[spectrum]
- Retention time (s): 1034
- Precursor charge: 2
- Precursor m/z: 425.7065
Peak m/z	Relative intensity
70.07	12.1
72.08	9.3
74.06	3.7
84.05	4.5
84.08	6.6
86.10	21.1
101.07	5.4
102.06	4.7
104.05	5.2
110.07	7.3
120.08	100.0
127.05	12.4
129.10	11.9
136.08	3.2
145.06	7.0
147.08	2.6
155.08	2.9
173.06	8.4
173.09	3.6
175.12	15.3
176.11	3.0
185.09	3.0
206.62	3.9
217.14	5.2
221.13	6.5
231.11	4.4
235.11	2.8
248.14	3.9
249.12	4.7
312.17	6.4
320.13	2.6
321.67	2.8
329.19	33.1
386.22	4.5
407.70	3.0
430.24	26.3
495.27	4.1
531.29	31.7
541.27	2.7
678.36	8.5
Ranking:
1. GDFTTPGR, probability 99%
Chemical formula: C36H55N11O13 | Precursor mass error: +0.4 ppm | Intensity explained: 68% | Bond coverage: 5 of 7 | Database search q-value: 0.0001 | Protein match: Glutamine--tRNA ligase (glnS, Q1D9U0) | Position in protein: 137-144 | Measured neutral mass: 849.398 Da
Matched peaks: imm P = 70.07; imm T = 74.06; imm F = 120.08; a2 = 145.06; int PG = 155.08; b2 = 173.06; y1 = 175.12; y4-H2O 2+ = 206.62; int FT-CO = 221.13; int FT-H2O = 231.11; int FT = 249.12; y3-NH3 = 312.17; b3 = 320.13; y3 = 329.19; y4 = 430.24; y5 = 531.29; y6 = 678.36

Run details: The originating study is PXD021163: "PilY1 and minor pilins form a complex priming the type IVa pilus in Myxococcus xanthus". organism=Myxococcus xanthus DK 1622. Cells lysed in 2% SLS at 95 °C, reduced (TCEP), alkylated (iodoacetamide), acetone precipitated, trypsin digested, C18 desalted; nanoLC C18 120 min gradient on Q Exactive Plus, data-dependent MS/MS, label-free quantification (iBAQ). The sample: strain: DK1622 derivative. Digested with trypsin.